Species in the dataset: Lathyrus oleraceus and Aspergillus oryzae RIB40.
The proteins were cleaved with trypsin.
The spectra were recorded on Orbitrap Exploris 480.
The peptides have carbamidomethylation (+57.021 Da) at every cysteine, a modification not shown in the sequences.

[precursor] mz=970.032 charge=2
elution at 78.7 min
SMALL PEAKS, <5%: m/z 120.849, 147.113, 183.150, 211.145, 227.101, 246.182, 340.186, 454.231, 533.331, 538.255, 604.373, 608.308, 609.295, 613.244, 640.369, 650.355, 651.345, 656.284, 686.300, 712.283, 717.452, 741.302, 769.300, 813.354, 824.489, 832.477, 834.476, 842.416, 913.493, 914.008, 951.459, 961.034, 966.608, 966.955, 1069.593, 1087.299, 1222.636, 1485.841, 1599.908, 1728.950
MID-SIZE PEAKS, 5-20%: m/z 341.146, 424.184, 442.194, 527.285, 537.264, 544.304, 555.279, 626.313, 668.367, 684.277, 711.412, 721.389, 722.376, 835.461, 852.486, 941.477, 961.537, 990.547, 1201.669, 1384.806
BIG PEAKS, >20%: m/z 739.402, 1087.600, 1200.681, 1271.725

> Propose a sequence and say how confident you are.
{"LPENTLALPGTDLASSIVK": "90%"}

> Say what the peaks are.
- 147.113: y1
- 246.182: y2
- 533.331: y5
- 604.373: y6
- 717.452: y7
- 832.477: y8
- 990.547: y10
- 1087.600: y11
- 544.304: y11 2+
- 1200.681: y12
- 1271.725: y13
- 1384.806: y14
- 1485.841: y15
- 1599.908: y16
- 1728.950: y17
- 913.493: y18 2+
- 211.145: b2
- 340.186: b3
- 454.231: b4
- 555.279: b5
- 668.367: b6
- 739.402: b7
- 852.486: b8
- 1222.636: b12
- 1069.593: y11-H2O
- 537.264: b5-H2O
- 538.255: b5-NH3
- 650.355: b6-H2O
- 651.345: b6-NH3
- 721.389: b7-H2O
- 722.376: b7-NH3
- 834.476: b8-H2O
- 835.461: b8-NH3
- 183.150: a2
- 527.285: a5
- 640.369: a6
- 824.489: a8
- 961.034: precursor-H2O 2+
- 961.537: precursor-NH3 2+
- 227.101: int. PE
- 341.146: int. PEN
- 442.194: int. PENT
- 626.313: int. PENTLA

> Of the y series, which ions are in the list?
y1, y2, y5, y6, y7, y8, y10, y11, y12, y13, y14, y15, y16, y17 and y18.